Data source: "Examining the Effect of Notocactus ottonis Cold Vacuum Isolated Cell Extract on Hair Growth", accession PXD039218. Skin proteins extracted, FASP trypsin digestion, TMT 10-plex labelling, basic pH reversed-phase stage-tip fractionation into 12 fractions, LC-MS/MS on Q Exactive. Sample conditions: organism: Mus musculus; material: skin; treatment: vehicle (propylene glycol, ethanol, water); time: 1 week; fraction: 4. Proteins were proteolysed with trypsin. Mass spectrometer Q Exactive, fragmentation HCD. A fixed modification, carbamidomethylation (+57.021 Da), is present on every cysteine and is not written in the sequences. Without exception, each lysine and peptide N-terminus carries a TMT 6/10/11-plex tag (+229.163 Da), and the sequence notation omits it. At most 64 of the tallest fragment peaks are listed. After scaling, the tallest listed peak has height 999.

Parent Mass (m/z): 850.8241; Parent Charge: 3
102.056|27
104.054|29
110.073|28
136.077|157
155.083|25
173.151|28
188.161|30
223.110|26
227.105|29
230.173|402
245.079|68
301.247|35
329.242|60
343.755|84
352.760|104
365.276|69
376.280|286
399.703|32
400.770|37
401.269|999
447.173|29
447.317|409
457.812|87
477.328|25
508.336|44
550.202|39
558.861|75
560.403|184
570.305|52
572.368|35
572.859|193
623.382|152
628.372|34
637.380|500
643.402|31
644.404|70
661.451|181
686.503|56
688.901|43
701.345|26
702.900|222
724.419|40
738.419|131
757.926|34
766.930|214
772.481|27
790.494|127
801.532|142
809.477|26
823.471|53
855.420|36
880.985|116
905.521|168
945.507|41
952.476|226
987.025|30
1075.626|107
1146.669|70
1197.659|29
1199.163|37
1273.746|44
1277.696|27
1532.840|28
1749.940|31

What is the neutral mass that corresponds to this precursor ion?
Result 2549.450 Da; calc: (m/z − 1.00728) × 3.

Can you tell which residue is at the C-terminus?
Lysine, written K.

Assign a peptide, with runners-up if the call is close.
VKN(deam)LTEEMAGLDETIAK
Estimated probability: 99%

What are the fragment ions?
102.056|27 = immonium E
104.054|29 = immonium M
110.073|28 = unassigned
136.077|157 = unassigned
155.083|25 = unassigned
173.151|28 = unassigned
188.161|30 = unassigned
223.110|26 = unassigned
227.105|29 = unassigned
230.173|402 = whole tag
245.079|68 = internal DE
301.247|35 = a1
329.242|60 = b1
343.755|84 = b2^2
352.760|104 = unassigned
365.276|69 = unassigned
376.280|286 = y1
399.703|32 = unassigned
400.770|37 = unassigned
401.269|999 = b3^2
447.173|29 = unassigned
447.317|409 = y2
457.812|87 = b4^2
477.328|25 = unassigned
508.336|44 = b5^2
550.202|39 = unassigned
558.861|75 = unassigned
560.403|184 = y3
570.305|52 = unassigned
572.368|35 = unassigned
572.859|193 = b6^2
623.382|152 = unassigned
628.372|34 = b7-H2O^2
637.380|500 = b7^2
643.402|31 = unassigned
644.404|70 = unassigned
661.451|181 = y4
686.503|56 = b2
688.901|43 = unassigned
701.345|26 = unassigned
702.900|222 = b8^2
724.419|40 = unassigned
738.419|131 = b9^2
757.926|34 = b10-H2O^2
766.930|214 = b10^2
772.481|27 = y5-H2O
790.494|127 = y5
801.532|142 = b3
809.477|26 = unassigned
823.471|53 = b11^2
855.420|36 = unassigned
880.985|116 = b12^2
905.521|168 = y6
945.507|41 = b13^2
952.476|226 = unassigned
987.025|30 = b14-H2O^2
1075.626|107 = y8
1146.669|70 = y9
1197.659|29 = unassigned
1199.163|37 = unassigned
1273.746|44 = b7
1277.696|27 = unassigned
1532.840|28 = b10
1749.940|31 = y14

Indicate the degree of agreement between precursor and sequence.
The error is +10.7 ppm, given a calculated m/z of 850.8150.

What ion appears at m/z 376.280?
m/z 376.280 represents y1, namely the last residue (K), charge 1+.

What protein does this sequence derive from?
Myosin-2 (Myh2, G3UW82, Mus musculus), residues 982 to 998 (shared; other genes: 2).

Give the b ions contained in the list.
b1, b2, b3, b4, b5, b6, b7, b8, b9, b10, b11, b12 and b13.